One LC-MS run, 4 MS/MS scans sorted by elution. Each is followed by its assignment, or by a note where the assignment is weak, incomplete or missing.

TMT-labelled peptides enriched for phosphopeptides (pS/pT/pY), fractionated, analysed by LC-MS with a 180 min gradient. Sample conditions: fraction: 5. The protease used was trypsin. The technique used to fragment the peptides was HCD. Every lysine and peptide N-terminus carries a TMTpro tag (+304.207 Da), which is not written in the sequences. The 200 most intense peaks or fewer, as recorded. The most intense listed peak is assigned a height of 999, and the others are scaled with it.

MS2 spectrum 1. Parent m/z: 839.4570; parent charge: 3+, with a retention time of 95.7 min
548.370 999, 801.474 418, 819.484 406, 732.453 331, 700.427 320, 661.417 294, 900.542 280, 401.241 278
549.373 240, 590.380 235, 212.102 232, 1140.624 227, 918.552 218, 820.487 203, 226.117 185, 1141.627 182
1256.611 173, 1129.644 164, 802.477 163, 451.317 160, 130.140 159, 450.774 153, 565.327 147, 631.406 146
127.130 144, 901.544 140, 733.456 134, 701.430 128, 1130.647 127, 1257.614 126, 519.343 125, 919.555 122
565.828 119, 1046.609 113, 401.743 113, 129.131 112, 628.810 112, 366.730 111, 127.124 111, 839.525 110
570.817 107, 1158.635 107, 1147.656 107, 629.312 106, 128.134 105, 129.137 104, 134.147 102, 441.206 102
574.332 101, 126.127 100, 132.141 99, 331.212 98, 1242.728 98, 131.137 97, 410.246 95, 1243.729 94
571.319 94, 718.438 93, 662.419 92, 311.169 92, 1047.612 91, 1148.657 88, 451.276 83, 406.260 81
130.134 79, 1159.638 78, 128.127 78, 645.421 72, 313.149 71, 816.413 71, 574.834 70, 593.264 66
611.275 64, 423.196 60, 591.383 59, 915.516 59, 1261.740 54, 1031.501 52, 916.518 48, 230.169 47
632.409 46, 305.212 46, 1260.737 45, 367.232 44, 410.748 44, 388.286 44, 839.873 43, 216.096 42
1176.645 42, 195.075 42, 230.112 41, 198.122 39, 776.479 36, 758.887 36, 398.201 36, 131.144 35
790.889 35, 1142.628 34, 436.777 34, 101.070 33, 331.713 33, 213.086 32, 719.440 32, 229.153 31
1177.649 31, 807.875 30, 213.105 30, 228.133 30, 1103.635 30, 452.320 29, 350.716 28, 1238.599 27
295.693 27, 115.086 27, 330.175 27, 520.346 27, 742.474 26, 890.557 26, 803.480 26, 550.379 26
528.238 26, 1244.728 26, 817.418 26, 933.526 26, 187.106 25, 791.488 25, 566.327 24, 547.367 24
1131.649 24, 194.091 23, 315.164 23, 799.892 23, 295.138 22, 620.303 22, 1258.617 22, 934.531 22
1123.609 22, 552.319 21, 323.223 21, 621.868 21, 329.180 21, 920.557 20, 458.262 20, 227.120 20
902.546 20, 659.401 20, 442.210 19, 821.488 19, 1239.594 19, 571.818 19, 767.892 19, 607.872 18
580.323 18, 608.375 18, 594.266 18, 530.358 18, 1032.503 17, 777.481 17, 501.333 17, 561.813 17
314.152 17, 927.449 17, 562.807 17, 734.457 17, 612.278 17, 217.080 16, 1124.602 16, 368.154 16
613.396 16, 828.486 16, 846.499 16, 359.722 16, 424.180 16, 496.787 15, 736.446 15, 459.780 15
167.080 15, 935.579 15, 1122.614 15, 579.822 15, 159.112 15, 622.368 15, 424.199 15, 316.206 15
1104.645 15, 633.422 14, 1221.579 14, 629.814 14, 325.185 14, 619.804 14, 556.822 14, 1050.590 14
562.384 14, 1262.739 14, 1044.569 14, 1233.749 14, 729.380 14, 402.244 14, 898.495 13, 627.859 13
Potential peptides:
#1 TIAAASVQTLPQSQST(+79.97)PK: 95%
What each peak is:
451.317 y1
548.370 y2
729.380 y3
816.413 y4
1031.501 y6
1256.611 y8
628.810 y8²⁺
406.260 b1
519.343 b2
590.380 b3
661.417 b4
732.453 b5
819.484 b6
918.552 b7
1046.609 b8
1147.656 b9
1260.737 b10
530.358 y2-H2O
631.406 y3-H3PO4
316.206 y3-H3PO4²⁺
718.438 y4-H3PO4
359.722 y4-H3PO4²⁺
846.499 y5-H3PO4
927.449 y5-NH3
933.526 y6-H3PO4
1158.635 y8-H3PO4
1238.599 y8-H2O
579.822 y8-H3PO4²⁺
619.804 y8-H2O²⁺
620.303 y8-NH3²⁺
501.333 b2-H2O
801.474 b6-H2O
900.542 b7-H2O
1129.644 b9-H2O
1242.728 b10-H2O
562.384 a3
633.422 a4
791.488 a6
890.557 a7
159.112 int(SV-CO)
187.106 int(SV)
198.122 int(PQ-CO)
212.102 int(QT-H2O)
216.096 int(QS)
226.117 int(PQ)
228.133 int(VQ)
230.112 int(QT)
295.138 int(PQS-H2O)
311.169 int(VQT-H2O)
313.149 int(PQS)
315.164 int(SVQ)
329.180 int(VQT)
441.206 int(PQSQ)
528.238 int(PQSQS)
101.070 immonium Q
305.212 cleaved tag
126.127 tag reporter
127.124 tag reporter
127.130 tag reporter
128.127 tag reporter
128.134 tag reporter
129.131 tag reporter
129.137 tag reporter
130.134 tag reporter
130.140 tag reporter
131.137 tag reporter
131.144 tag reporter
132.141 tag reporter
134.147 tag reporter
213.105 int(QT-H2O)+i
227.120 int(PQ)+i
314.152 int(PQS)+i
442.210 int(PQSQ)+i
452.320 y1+i
520.346 b2+i
549.373 y2+i
550.379 y2+2i
580.323 y8-H3PO4²⁺+i
591.383 b3+i
629.312 y8²⁺+i
629.814 y8²⁺+2i
632.409 y3-H3PO4+i
662.419 b4+i
719.440 y4-H3PO4+i
733.456 b5+i
734.457 b5+2i
802.477 b6-H2O+i
803.480 b6-H2O+2i
817.418 y4+i
820.487 b6+i
821.488 b6+2i
901.544 b7-H2O+i
902.546 b7-H2O+2i
919.555 b7+i
920.557 b7+2i
934.531 y6-H3PO4+i
1032.503 y6+i
1047.612 b8+i
1130.647 b9-H2O+i
1131.649 b9-H2O+2i
1148.657 b9+i
1159.638 y8-H3PO4+i
1239.594 y8-H2O+i
1243.729 b10-H2O+i
1244.728 b10-H2O+2i
1257.614 y8+i
1258.617 y8+2i
1261.740 b10+i
1262.739 b10+2i

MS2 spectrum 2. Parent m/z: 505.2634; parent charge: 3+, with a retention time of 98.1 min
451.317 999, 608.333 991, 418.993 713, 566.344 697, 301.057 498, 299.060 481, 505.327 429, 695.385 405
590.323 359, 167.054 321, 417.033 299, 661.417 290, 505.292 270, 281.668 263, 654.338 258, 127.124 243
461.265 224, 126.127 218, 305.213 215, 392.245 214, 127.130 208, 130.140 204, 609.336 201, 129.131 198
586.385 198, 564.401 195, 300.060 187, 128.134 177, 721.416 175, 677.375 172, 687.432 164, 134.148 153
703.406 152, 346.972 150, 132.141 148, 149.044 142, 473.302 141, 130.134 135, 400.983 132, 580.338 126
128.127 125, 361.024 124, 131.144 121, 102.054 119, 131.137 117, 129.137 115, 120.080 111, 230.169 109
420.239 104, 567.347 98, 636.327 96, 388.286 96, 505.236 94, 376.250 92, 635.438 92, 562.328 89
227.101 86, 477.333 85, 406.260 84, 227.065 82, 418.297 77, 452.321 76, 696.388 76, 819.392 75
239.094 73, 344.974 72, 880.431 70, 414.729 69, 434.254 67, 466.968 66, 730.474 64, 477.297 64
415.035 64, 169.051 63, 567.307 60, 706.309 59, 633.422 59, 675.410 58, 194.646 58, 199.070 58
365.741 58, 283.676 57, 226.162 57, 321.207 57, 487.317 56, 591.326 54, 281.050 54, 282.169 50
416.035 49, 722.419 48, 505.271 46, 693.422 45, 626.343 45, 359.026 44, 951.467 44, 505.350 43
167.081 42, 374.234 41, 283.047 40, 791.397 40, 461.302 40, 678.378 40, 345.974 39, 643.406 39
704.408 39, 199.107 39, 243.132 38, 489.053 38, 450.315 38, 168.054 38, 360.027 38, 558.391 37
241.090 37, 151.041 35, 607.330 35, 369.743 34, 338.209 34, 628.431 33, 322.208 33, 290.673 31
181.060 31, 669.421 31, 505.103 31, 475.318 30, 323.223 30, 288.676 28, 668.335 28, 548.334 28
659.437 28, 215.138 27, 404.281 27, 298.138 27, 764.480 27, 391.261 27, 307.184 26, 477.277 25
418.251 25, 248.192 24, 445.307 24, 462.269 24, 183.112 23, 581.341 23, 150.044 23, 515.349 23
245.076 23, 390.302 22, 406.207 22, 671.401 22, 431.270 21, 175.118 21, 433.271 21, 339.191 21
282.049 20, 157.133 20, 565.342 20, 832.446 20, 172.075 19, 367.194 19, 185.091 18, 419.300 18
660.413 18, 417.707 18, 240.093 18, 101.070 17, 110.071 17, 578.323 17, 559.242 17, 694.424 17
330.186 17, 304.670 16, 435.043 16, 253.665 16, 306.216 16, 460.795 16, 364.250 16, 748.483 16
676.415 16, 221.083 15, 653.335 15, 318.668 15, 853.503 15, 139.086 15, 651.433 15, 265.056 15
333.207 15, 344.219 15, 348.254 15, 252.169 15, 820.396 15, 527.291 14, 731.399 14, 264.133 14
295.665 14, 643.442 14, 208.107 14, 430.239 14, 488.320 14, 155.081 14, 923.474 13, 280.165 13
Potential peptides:
#1 SS(+79.97)FLEDK: 98%
What each peak is:
451.317 y1
226.162 y1²⁺
566.344 y2
283.676 y2²⁺
695.385 y3
392.245 b1
559.242 b2
706.309 b3
819.392 b4
548.334 y2-H2O
677.375 y3-H2O
339.191 y3-H2O²⁺
461.265 b2-H3PO4
608.333 b3-H3PO4
721.416 b4-H3PO4
364.250 a1
791.397 a4
102.054 immonium E
120.080 immonium F
305.213 cleaved tag
126.127 tag reporter
127.124 tag reporter
127.130 tag reporter
128.127 tag reporter
128.134 tag reporter
129.131 tag reporter
129.137 tag reporter
130.134 tag reporter
130.140 tag reporter
131.137 tag reporter
131.144 tag reporter
132.141 tag reporter
134.148 tag reporter
306.216 cleaved tag+i
452.321 y1+i
462.269 b2-H3PO4+i
567.347 y2+i
609.336 b3-H3PO4+i
678.378 y3-H2O+i
696.388 y3+i
722.419 b4-H3PO4+i
820.396 b4+i

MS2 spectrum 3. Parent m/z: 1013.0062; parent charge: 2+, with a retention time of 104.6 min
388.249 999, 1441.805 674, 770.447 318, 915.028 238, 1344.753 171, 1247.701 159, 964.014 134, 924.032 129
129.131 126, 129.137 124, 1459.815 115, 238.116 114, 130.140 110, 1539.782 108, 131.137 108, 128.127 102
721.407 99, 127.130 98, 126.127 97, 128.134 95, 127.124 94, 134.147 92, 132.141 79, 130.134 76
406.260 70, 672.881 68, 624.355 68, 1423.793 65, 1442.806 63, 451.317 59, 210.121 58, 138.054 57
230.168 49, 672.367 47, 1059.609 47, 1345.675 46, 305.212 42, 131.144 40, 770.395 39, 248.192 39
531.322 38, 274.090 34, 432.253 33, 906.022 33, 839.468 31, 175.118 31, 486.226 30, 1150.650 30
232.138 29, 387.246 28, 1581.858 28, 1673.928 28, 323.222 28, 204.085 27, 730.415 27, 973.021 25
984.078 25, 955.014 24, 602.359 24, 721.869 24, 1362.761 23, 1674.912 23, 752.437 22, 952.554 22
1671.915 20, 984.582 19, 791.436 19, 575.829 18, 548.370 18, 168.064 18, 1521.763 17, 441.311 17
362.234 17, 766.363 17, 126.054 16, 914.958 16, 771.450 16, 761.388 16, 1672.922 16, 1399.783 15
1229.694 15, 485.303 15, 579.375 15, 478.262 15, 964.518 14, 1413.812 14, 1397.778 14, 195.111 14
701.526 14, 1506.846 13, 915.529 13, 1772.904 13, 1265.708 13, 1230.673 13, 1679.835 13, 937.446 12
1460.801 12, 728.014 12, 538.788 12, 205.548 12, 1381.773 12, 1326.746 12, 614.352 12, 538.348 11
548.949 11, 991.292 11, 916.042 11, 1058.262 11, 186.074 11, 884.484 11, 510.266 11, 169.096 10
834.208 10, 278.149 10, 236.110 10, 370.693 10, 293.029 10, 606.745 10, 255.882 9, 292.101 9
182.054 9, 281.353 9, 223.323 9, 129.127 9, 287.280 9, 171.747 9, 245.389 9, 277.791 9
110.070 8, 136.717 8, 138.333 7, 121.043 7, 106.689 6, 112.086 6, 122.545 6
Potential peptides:
#1 T(+79.97)PPPPTLS(+79.97)PAAVTVGR: 99%
What each peak is:
175.118 y1
232.138 y2
432.253 y4
531.322 y5
602.359 y6
770.447 y8
937.446 y9
1345.675 y13
721.869 y14²⁺
1539.782 y15
770.395 y15²⁺
486.226 b1
752.437 y8-H2O
839.468 y9-H3PO4
952.554 y10-H3PO4
1150.650 y12-H3PO4
575.829 y12-H3PO4²⁺
1247.701 y13-H3PO4
624.355 y13-H3PO4²⁺
1344.753 y14-H3PO4
672.881 y14-H3PO4²⁺
1441.805 y15-H3PO4
1521.763 y15-H2O
721.407 y15-H3PO4²⁺
761.388 y15-H2O²⁺
485.303 b2-H3PO4
964.014 precursor-H3PO4²⁺
169.096 int(PA)
195.111 int(PP)
112.086 immonium R-NH3
305.212 cleaved tag
126.127 tag reporter
127.124 tag reporter
127.130 tag reporter
128.127 tag reporter
128.134 tag reporter
129.127 tag reporter
129.131 tag reporter
129.137 tag reporter
130.134 tag reporter
130.140 tag reporter
131.137 tag reporter
131.144 tag reporter
132.141 tag reporter
134.147 tag reporter
771.450 y8+i
964.518 precursor-H3PO4²⁺+i
1442.806 y15-H3PO4+i

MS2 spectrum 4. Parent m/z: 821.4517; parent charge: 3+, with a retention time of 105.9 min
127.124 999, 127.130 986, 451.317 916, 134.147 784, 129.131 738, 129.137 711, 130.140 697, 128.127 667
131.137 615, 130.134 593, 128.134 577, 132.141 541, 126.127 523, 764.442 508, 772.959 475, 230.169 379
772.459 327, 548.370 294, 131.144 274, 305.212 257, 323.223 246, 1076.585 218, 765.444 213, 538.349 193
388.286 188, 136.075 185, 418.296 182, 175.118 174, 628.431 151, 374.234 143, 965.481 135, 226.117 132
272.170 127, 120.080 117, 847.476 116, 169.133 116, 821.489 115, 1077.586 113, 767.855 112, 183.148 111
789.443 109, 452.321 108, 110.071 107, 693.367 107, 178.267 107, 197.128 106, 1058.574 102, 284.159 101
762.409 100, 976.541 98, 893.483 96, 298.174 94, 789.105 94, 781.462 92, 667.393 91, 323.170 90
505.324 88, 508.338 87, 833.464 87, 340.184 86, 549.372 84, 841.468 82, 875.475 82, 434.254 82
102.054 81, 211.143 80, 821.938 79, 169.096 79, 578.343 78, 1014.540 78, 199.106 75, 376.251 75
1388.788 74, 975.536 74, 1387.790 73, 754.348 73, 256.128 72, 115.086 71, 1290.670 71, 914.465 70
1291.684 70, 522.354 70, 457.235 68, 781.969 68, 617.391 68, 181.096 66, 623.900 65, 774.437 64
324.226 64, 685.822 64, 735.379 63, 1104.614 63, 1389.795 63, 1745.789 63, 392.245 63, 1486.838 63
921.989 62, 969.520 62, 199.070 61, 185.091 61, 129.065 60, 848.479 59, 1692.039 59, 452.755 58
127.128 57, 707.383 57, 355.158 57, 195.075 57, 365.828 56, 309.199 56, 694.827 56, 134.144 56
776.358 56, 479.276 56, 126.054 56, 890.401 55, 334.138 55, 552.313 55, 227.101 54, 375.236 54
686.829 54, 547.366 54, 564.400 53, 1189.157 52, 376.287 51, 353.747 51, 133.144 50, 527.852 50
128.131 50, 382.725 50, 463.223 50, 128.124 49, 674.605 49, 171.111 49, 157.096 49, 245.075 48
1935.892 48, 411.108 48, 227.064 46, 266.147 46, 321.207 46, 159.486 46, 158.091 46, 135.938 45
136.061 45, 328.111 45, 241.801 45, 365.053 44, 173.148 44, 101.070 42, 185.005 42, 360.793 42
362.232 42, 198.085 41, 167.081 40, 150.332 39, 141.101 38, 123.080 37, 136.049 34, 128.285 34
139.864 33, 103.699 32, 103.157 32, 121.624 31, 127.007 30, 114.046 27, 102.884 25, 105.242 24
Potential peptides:
#1 LSQVN(+0.98)GATPVSPIEPESK: 80%
#2 LSQ(+0.98)VNGATPVSPIEPESK: 10%
What each peak is for the leading candidate:
451.317 y1
538.349 y2
667.393 y3
764.442 y4
382.725 y4²⁺
893.483 y5
552.313 y7²⁺
418.296 b1
505.324 b2
847.476 b5
975.536 b7
1076.585 b8
875.475 y5-H2O
1058.574 b8-H2O
266.147 int(PVS-H2O)
284.159 int(PVS)
298.174 int(TPV)
340.184 int(PIE)
101.070 immonium Q
102.054 immonium E
305.212 cleaved tag
126.127 tag reporter
127.124 tag reporter
127.128 tag reporter
127.130 tag reporter
128.124 tag reporter
128.127 tag reporter
128.131 tag reporter
128.134 tag reporter
129.131 tag reporter
129.137 tag reporter
130.134 tag reporter
130.140 tag reporter
131.137 tag reporter
131.144 tag reporter
132.141 tag reporter
133.144 tag reporter
134.144 tag reporter
134.147 tag reporter
452.321 y1+i
765.444 y4+i
848.479 b5+i
1077.586 b8+i